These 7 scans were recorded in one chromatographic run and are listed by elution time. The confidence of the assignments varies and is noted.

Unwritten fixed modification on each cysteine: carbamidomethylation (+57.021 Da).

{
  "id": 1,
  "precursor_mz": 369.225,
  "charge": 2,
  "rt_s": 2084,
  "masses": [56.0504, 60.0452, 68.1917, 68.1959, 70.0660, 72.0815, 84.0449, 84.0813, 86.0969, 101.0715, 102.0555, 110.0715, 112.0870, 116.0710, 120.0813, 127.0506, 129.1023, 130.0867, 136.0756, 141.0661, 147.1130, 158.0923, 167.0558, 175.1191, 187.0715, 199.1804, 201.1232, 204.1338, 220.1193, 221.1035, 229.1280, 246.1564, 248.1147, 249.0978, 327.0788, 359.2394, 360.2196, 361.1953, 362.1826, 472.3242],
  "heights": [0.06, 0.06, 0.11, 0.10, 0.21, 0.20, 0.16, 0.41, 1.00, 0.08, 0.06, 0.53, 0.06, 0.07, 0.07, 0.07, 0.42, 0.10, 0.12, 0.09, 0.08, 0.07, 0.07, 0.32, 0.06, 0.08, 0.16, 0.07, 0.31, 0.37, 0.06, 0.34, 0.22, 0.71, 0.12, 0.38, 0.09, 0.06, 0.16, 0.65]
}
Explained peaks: 175.1191 y1 +R, 359.2394 y3 +AL, 472.3242 y4 +L, 158.0923 y1-NH3, 248.1147 b3-H2O, 361.1953 b4-H2O, 101.0715 a2, 360.2196 parent-H2O^2, 86.0969 Imm-L/I, 110.0715 Imm-H, 112.0870 Imm-R-NH3
Rank 1: GAHLALR
Chance of being right: 0.45
Other possibilities: AHGILAR (0.05)
Neutral mass: 736.435 Da

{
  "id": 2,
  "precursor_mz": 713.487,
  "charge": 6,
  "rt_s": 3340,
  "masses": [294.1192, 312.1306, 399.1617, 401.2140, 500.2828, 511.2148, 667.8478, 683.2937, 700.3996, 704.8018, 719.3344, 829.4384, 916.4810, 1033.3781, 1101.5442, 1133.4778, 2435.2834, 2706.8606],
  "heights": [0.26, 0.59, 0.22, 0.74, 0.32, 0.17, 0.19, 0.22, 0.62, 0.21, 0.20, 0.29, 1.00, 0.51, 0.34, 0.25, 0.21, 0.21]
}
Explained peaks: nothing assigned
Rank 1: unidentified
Neutral mass: 4274.878 Da

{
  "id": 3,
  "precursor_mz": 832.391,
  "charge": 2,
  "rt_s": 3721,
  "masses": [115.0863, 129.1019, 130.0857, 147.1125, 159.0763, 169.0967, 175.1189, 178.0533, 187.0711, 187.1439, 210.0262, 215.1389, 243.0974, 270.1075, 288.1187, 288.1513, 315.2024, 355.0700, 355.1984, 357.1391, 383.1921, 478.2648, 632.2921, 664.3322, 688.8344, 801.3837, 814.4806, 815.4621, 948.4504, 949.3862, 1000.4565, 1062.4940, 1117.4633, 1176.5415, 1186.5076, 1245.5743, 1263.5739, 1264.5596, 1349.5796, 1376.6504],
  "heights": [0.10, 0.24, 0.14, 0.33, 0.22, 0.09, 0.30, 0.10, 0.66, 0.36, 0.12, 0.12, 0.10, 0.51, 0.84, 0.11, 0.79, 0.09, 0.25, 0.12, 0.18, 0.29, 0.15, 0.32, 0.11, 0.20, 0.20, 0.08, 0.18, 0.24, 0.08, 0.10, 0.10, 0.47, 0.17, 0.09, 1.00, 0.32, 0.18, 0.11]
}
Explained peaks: nothing assigned
Rank 1: no confident match
Neutral mass: 1662.767 Da

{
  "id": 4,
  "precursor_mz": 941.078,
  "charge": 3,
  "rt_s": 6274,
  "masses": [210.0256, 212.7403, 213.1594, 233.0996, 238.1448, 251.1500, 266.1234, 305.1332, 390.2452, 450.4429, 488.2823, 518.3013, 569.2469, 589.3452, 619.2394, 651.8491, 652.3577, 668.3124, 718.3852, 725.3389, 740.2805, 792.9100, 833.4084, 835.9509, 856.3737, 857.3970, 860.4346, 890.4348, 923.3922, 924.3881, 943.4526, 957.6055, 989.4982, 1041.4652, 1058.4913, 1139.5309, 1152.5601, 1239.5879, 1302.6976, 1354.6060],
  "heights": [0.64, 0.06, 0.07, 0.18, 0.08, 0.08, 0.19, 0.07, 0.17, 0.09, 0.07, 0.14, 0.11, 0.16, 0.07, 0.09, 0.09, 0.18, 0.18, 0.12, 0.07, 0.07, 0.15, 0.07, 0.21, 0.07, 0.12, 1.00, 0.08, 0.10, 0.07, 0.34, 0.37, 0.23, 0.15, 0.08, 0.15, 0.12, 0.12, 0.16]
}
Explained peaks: nothing assigned
Rank 1: none found
Neutral mass: 2820.212 Da

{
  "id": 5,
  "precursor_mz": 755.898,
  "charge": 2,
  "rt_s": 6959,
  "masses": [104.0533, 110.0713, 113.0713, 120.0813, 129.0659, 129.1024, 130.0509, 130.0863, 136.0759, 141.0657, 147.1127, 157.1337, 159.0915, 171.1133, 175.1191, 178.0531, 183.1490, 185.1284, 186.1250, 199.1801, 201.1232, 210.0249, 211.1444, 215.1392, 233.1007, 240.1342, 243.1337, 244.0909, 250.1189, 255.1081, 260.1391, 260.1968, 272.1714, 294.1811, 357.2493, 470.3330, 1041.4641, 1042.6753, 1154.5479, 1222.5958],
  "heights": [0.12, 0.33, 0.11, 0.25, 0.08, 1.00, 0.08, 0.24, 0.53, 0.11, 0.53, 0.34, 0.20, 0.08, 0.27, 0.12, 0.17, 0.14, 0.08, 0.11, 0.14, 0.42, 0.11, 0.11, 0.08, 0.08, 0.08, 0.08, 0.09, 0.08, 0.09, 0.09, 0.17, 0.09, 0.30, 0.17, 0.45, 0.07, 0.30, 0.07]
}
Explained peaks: 147.1127 y1 +K, 260.1968 y2 +I, 357.2493 y3 +P, 470.3330 y4 +L, 1041.4641 b8, 1154.5479 b9 +L, 129.1024 y1-H2O, 130.0863 y1-NH3, 159.0915 Imm-W
Rank 1: DEWLRPEDLPIK
Chance of being right: 0.85
Formula: C69H107N17O21
Calculated mass: 1509.7827 Da
Cleavages seen: 4 of 11
Source protein: Serine--tRNA ligase, cytoplasmic (SARS1, P49591)
Neutral mass: 1509.781 Da

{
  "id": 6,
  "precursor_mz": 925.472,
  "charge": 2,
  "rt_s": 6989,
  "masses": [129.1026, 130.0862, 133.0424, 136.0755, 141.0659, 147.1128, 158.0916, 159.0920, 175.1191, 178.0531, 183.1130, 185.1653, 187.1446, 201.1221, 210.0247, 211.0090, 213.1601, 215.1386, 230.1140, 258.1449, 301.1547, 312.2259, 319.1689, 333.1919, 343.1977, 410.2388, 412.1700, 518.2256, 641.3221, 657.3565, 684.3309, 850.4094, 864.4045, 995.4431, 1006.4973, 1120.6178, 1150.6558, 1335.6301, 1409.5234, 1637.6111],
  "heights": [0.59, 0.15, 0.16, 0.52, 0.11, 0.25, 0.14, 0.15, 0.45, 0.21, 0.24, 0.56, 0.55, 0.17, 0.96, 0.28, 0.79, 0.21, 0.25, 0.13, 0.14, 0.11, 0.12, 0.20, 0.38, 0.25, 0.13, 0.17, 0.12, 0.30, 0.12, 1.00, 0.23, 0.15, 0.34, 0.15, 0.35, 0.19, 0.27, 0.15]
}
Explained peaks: 147.1128 y1 +K, 333.1919 y2 +W, 850.4094 y6, 1006.4973 y8 +GV, 215.1386 b2 +TI, 343.1977 b3 +Q, 129.1026 y1-H2O, 130.0862 y1-NH3, 187.1446 a2, 258.1449 int(SLG), 518.2256 int(PYEQ), 136.0755 Imm-Y, 159.0920 Imm-W
Rank 1: TIQTAESLGVPYEQWK
Chance of being right: 0.85
Formula: C84H128N20O27
Calculated mass: 1848.9258 Da
Cleavages seen: 6 of 15
Source protein: 6-phosphofructo-2-kinase/fructose-2,6-bisphosphatase 2 (PFKFB2, O60825)
Neutral mass: 1848.929 Da

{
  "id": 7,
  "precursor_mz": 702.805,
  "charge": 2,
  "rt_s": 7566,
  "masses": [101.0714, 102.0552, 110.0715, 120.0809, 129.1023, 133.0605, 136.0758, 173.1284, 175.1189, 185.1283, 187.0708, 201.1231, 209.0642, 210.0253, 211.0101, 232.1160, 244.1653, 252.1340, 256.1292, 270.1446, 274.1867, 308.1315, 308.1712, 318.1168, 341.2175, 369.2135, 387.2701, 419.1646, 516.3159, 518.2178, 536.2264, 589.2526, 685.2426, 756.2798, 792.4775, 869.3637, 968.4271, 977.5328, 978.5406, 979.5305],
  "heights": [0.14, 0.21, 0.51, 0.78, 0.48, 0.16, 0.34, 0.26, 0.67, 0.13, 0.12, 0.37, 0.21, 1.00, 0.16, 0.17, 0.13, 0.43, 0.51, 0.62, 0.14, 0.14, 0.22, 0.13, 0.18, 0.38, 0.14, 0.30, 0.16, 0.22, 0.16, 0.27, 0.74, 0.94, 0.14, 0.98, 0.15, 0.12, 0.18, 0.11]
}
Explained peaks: nothing assigned
Rank 1: no peptide assigned
Neutral mass: 1403.595 Da

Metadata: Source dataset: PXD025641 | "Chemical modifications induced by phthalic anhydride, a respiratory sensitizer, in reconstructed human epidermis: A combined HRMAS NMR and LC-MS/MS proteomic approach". In terms of species, the sample is from Homo sapiens. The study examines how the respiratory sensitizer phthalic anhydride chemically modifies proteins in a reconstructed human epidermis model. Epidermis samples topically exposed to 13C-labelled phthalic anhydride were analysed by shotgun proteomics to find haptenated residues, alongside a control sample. Conditions of this sample: material: reconstructed human epidermis; treatment: phthalic anhydride (13C). The protease here was trypsin. Acquisition was done on Q Exactive HF.